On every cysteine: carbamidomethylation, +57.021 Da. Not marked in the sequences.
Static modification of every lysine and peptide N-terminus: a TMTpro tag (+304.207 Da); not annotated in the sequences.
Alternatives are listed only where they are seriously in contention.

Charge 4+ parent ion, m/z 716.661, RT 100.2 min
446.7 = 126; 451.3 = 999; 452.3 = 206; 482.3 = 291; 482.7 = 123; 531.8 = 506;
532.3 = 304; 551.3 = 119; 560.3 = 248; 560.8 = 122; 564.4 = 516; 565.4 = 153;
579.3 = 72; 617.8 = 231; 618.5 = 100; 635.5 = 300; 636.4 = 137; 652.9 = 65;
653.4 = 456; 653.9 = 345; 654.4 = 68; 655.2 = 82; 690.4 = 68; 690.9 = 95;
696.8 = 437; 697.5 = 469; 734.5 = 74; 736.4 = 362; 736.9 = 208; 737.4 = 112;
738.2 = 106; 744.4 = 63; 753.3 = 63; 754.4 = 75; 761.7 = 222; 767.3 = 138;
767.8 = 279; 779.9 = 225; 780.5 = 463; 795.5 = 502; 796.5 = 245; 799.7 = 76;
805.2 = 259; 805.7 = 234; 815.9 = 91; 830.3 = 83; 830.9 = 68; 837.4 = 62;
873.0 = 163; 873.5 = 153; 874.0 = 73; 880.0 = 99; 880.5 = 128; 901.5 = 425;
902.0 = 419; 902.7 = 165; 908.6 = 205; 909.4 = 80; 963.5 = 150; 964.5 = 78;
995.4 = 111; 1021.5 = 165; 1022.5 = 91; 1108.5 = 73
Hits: {"VFPFPAVGDASPAVVGGDAAVALK": 0.99}
Modifications: only the fixed ones
Intensity explained: 38%
Backbone bonds with an ion: 14 of 23
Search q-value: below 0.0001
From protein: Alpha-glucosides-binding periplasmic protein AglE (KY5_3136, A0A291Q9P4)
Organism: Streptomyces formicae
Neutral mass: 2862.615 Da
Order not shown by the fragments: V1-F2, P5-A6, D9-A10, P12-V15, G17-A20
Interpreted peaks: y1+ at 451.3; y1+ 13C at 452.3; b2+ at 551.3; y2+ at 564.4; y2+ 13C at 565.4; y3+ at 635.5; y3+ 13C at 636.4; y4+ at 734.5; y13++ at 736.4; y14++ at 779.9; b4+ at 795.5; b4+ 13C at 796.5; y16++ at 873.0; b15++ at 880.5; y17++ at 901.5; b16++ at 908.6; b6+ at 963.5; b6+ 13C at 964.5; y21++ at 1108.5

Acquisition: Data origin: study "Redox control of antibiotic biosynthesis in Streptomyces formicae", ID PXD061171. Sampled organism(s): Streptomyces formicae. Conditions of this sample: material: whole-cell biomass; medium: SFM agar; time: 5 days growth. Proteolysis: trypsin. Tandem mass spectra were obtained on Orbitrap Eclipse by means of CID fragmentation. Fragment masses are of low resolution, good to about 0.5 m/z.